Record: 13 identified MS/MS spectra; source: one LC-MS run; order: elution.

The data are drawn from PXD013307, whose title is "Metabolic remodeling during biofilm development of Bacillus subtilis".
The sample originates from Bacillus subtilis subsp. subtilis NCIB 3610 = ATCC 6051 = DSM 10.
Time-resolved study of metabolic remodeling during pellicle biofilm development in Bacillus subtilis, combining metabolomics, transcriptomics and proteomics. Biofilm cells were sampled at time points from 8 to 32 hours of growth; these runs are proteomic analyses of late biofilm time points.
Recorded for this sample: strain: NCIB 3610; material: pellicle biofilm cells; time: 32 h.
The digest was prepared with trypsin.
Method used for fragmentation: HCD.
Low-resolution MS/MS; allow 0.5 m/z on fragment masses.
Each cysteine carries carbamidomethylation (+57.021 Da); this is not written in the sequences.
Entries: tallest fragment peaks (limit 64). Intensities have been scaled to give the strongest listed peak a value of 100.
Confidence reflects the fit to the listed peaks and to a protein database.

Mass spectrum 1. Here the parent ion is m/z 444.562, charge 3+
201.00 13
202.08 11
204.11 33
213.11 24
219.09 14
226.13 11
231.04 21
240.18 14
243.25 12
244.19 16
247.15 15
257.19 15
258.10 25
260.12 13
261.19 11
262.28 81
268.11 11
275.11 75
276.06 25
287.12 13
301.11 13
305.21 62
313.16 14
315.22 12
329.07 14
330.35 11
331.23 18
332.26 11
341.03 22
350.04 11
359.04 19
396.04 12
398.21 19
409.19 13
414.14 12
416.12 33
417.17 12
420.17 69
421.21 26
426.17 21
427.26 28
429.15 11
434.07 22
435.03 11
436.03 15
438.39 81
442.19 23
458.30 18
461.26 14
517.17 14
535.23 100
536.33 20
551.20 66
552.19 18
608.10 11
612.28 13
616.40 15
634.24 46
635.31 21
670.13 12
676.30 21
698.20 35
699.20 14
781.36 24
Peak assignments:
535.23	y5
275.11	b2
420.17	b3-H2O
551.20	b4
305.21	y3
634.24	y6
698.20	b5
204.11	y2
421.21	b3-H2O M+1
781.36	y7
635.31	y6 M+1
536.33	y5 M+1
552.19	b4 M+1
699.20	b5 M+1
287.12	y3-H2O
268.11	y5++
Suggested sequence: HHYIFVTETGK (99%)
Calculated monoisotopic mass: 1330.6670 Da | Matched intensity: 41%

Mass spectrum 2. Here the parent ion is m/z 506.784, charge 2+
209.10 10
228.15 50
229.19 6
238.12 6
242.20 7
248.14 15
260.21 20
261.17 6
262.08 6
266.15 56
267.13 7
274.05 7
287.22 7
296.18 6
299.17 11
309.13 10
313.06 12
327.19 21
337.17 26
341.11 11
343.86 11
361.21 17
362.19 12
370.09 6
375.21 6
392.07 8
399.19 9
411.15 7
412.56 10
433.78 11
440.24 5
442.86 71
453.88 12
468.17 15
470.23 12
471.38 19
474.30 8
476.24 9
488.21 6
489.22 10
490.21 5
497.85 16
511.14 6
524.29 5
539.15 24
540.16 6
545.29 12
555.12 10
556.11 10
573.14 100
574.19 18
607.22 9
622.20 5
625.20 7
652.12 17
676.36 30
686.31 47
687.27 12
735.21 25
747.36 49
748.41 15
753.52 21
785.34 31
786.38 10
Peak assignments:
442.86	y8++
266.15	b3
747.36	y7
676.36	y6
337.17	b4
539.15	b6
753.52	b8
260.21	y2
471.38	y9++
652.12	b7
361.21	y3
497.85	p-H2O++
248.14	b3-H2O
468.17	b5
748.41	y7 M+1
545.29	y5
309.13	a4
474.30	y4
242.20	y2-H2O
238.12	a3
540.16	b6 M+1
440.24	a5
Suggested sequence: AGHAMALTIK (99%)
Calculated monoisotopic mass: 1011.5535 Da | Matched intensity: 44%

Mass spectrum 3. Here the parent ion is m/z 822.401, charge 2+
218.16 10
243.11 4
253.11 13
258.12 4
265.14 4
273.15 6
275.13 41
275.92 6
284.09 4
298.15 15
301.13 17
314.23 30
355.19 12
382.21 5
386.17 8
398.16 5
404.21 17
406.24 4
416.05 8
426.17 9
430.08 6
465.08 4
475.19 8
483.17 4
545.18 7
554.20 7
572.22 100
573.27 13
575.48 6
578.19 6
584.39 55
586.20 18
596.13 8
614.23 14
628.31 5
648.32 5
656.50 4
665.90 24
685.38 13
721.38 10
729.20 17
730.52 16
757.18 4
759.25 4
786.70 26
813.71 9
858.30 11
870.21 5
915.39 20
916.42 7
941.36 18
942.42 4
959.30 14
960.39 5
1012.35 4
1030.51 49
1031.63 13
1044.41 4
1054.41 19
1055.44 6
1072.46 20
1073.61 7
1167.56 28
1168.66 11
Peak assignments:
572.22	y6
584.39	y11++
1030.51	y10
275.13	y3
314.23	b3
1167.56	y11
665.90	y12++
1072.46	b9
915.39	y9
1054.41	b9-H2O
941.36	b8-H2O
586.20	a5
729.20	b6
404.21	y4
730.52	y13++
959.30	b8
614.23	b5
1031.63	y10 M+1
573.27	y6 M+1
685.38	y7
858.30	b7
1168.66	y11 M+1
721.38	y13-H2O++
218.16	y2
475.19	y5
386.17	y4-H2O
1073.61	b9 M+1
554.20	y6-H2O
916.42	y9 M+1
960.39	b8 M+1
942.42	b8-H2O M+1
258.12	y3-NH3
Suggested sequence: ALEYHDETLPAEGAK (99%)
Calculated monoisotopic mass: 1642.7839 Da | Matched intensity: 73%

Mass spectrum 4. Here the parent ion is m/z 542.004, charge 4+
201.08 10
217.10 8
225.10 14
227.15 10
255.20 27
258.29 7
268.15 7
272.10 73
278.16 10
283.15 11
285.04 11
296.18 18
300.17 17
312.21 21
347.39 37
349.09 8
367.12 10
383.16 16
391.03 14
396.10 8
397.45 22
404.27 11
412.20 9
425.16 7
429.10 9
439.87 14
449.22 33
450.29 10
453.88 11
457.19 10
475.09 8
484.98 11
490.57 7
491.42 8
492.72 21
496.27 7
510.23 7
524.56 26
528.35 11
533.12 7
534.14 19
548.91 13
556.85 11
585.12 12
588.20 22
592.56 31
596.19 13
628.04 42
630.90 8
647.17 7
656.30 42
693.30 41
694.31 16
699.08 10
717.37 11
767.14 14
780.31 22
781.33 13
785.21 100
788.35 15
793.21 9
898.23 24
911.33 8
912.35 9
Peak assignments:
785.21	b15++
628.04	b12++
656.30	b7
693.30	y5
347.39	y5++
449.22	y3
592.56	b11++
397.45	b8++
780.31	y6
312.21	y2
694.31	y5 M+1
225.10	y3++
596.19	y4
781.33	y6 M+1
548.91	y9++
453.88	b9++
450.29	y3 M+1
278.16	b6++
911.33	y7
Suggested sequence: AGASHMTHLYNAMSPFHHR (99%)
Calculated monoisotopic mass: 2163.9843 Da | Matched intensity: 46%

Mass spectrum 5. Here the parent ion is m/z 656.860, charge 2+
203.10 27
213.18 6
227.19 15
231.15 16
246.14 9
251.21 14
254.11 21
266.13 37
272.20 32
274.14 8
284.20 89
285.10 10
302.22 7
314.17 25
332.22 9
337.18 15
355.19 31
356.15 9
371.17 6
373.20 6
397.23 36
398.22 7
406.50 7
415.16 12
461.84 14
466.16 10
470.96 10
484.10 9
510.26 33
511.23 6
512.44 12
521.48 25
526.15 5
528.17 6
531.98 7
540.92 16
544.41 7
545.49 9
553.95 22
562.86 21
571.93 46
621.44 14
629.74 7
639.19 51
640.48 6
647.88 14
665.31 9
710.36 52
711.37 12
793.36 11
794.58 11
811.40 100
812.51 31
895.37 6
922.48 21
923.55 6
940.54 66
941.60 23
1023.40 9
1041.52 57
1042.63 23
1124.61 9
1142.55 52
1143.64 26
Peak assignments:
811.40	y7
284.20	y2
940.54	y8
1041.52	y9
710.36	y6
1142.55	y10
639.19	y5
571.93	y10++
266.13	y2-H2O
397.23	y3
510.26	y4
272.20	b3
355.19	b4-H2O
812.51	y7 M+1
1143.64	y10 M+1
521.48	y9++
941.60	y8 M+1
1042.63	y9 M+1
562.86	y10-H2O++
254.11	b3-H2O
922.48	y8-H2O
647.88	p-H2O++
461.84	y8-H2O++
711.37	y6 M+1
793.36	y7-H2O
470.96	y8++
356.15	b4-H2O M+1
398.22	y3 M+1
511.23	y4 M+1
373.20	b4
923.55	y8-H2O M+1
Suggested sequence: GITTETAELLHK (99%)
Calculated monoisotopic mass: 1311.7034 Da | Matched intensity: 73%

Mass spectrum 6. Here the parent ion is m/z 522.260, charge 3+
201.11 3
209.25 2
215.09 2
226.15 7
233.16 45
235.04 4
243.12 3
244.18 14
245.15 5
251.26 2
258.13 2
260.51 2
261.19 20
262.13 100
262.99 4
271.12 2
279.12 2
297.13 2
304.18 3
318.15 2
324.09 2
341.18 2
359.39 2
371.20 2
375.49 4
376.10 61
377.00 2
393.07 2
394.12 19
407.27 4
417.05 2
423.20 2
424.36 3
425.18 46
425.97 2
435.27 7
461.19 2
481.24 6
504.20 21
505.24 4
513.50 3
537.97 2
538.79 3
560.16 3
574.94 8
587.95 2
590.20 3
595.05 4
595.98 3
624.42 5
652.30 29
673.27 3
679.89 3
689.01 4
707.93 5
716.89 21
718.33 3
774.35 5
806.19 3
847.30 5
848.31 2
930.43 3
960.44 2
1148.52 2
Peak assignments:
574.94	y9++
624.42	y10++
689.01	y11++
590.20	y4
538.79	b10++
318.15	b3
960.44	y7
417.05	b4
1148.52	y9
Suggested sequence: GMEVGMIEQTWKR (90%)
Calculated monoisotopic mass: 1563.7538 Da | Matched intensity: 6%

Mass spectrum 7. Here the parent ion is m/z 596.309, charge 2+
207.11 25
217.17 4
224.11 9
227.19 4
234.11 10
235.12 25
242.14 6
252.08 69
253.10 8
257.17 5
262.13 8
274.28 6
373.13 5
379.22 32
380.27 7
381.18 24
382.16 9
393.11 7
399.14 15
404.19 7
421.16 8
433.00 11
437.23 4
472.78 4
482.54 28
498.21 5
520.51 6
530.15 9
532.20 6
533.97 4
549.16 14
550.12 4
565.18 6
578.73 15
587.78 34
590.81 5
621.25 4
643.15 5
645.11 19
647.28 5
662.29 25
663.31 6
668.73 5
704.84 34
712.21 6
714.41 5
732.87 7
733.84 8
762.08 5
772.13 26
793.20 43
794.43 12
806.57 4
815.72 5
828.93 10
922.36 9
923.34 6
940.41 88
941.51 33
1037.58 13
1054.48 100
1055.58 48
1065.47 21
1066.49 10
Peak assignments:
1054.48	y8
940.41	y7
252.08	b2
1055.58	y8 M+1
793.20	y6
941.51	y7 M+1
662.29	y5
235.12	b2-NH3
381.18	b3-H2O
399.14	b3
549.16	y4
234.11	b2-H2O
224.11	a2
530.15	b4
421.16	y3
404.19	y3-NH3
663.31	y5 M+1
274.28	y2
532.20	y4-NH3
257.17	y2-NH3
643.15	b5
550.12	y4 M+1
Suggested sequence: HNFMLQFVR (99%)
Calculated monoisotopic mass: 1190.6019 Da | Matched intensity: 55%

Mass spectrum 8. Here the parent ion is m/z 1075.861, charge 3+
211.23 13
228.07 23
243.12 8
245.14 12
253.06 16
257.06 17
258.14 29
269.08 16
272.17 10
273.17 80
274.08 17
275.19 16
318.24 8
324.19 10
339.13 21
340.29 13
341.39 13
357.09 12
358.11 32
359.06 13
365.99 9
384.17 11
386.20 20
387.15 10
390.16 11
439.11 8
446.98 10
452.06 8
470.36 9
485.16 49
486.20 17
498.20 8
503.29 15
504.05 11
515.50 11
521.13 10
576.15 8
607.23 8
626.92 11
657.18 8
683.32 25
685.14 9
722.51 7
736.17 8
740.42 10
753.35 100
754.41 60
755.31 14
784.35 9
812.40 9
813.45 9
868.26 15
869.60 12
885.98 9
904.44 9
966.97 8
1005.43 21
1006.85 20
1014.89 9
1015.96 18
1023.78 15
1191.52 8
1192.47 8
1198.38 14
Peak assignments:
753.35	y7
273.17	b3
754.41	y7 M+1
485.16	y4
358.11	a4
258.14	y2-NH3 or b5++
1005.43	y9
386.20	b4
257.06	y2-H2O
486.20	y4 M+1
868.26	y8
503.29	y9++
245.14	a3
1014.89	y18++
1191.52	y10
498.20	b5-NH3
243.12	y4++
1192.47	y10 M+1
Suggested sequence: SANIEGPYEVHPDNPILTSWHDPGNPLQK (90%)
Calculated monoisotopic mass: 3224.5527 Da | Matched intensity: 48%

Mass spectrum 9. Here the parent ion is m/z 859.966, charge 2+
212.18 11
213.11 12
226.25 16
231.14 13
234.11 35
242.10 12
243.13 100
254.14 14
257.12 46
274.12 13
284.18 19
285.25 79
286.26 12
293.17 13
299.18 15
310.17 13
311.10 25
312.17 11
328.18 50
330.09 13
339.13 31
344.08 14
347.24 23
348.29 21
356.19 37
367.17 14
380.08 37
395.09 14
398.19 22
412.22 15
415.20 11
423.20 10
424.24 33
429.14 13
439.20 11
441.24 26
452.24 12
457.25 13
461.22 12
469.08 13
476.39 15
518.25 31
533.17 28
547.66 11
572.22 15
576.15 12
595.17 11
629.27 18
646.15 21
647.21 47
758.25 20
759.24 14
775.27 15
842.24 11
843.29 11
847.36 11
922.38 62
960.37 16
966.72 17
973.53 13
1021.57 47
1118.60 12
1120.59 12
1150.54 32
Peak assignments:
285.25	b2
257.12	a2
380.08	y7++ or b3-H2O
234.11	y2
424.24	b7++
518.25	y5
398.19	b3
646.15	y6
629.27	y6-NH3
960.37	b8
973.53	y9
457.25	a4
330.09	y3-H2O
461.22	y4
1120.59	y10
847.36	b7
Suggested sequence: HFISNFTLLQGLNSK (99%)
Calculated monoisotopic mass: 1717.9152 Da | Matched intensity: 29%

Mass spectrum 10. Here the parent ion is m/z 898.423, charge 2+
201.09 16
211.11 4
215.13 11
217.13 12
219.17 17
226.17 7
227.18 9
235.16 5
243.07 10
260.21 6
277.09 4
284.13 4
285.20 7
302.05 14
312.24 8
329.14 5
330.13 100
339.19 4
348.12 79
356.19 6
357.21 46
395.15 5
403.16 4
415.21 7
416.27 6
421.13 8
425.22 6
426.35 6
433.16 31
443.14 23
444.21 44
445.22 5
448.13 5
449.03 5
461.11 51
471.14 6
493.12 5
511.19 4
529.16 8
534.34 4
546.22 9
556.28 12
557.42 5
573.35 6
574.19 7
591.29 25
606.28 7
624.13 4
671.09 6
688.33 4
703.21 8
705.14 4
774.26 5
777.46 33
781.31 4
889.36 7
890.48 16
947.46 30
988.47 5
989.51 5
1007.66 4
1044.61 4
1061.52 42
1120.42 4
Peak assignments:
302.05	b3
556.28	y6
421.13	a4
703.21	y7
774.26	y8
988.47	y10
449.03	b4
557.42	y6 M+1
329.14	y3
284.13	b3-H2O
534.34	a5
Suggested sequence: ADDFIDMVDAFGAVGPR (90%)
Calculated monoisotopic mass: 1794.8247 Da | Matched intensity: 8%

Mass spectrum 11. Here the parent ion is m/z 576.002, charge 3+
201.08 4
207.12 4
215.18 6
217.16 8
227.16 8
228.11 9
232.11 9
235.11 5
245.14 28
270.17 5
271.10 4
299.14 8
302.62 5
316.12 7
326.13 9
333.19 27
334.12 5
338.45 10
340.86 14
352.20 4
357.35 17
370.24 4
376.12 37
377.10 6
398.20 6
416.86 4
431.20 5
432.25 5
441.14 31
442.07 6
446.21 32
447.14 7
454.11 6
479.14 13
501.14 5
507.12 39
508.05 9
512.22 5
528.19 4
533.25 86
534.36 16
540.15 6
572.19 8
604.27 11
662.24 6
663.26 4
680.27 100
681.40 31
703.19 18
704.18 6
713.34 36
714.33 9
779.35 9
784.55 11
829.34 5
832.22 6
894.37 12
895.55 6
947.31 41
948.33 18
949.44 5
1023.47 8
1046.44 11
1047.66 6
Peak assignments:
507.12	b11++
713.34	y7
357.35	y7++
784.55	y8
604.27	b13-H2O++
228.11	b3
299.14	b4
398.20	b5
829.34	b9
Suggested sequence: GGLAVLFGNLAPDGAIIK (90%)
Calculated monoisotopic mass: 1724.9825 Da | Matched intensity: 16%

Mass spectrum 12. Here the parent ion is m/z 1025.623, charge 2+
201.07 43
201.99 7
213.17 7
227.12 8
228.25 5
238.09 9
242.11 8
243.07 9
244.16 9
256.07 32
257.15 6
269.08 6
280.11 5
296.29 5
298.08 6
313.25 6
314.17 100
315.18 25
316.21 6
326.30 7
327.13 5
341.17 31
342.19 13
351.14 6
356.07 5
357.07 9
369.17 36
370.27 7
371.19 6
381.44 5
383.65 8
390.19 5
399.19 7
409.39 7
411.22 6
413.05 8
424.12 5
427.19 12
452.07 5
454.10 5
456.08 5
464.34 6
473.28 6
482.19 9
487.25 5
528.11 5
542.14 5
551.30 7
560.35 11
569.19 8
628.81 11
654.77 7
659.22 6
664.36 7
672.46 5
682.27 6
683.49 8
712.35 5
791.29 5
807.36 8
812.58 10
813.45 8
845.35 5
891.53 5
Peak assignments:
314.17	b3
201.07	b2
427.19	b4
628.81	y13++
812.58	y17++
409.39	b4-H2O
664.36	b7-H2O
399.19	a4
682.27	b7
845.35	y9
296.29	b3-H2O
390.19	y4
Suggested sequence: TVLIPSAIPSIITGAILASGR (85%)
Calculated monoisotopic mass: 2049.2198 Da | Matched intensity: 33%

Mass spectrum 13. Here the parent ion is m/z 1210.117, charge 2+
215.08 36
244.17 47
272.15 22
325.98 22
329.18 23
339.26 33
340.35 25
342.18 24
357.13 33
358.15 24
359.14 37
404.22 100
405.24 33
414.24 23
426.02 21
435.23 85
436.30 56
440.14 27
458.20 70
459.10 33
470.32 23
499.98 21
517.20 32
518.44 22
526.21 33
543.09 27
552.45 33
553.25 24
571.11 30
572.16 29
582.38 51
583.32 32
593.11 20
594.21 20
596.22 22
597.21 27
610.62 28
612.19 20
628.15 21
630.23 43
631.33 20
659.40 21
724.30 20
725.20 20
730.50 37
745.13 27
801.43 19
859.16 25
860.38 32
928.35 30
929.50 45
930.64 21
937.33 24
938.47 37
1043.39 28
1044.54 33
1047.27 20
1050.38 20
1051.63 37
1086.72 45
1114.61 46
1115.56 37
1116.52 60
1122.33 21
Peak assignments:
435.23	y3
458.20	b4
582.38	y4
1114.61	b10-H2O
1115.56	b10-H2O M+1
215.08	b2
571.11	b5
745.13	y5
440.14	b4-H2O
859.16	y6
329.18	b3
628.15	b6
724.30	b7-NH3
Suggested sequence: TLNELGIYDISDLLNYFPYR (90%)
Calculated monoisotopic mass: 2418.2107 Da | Matched intensity: 24%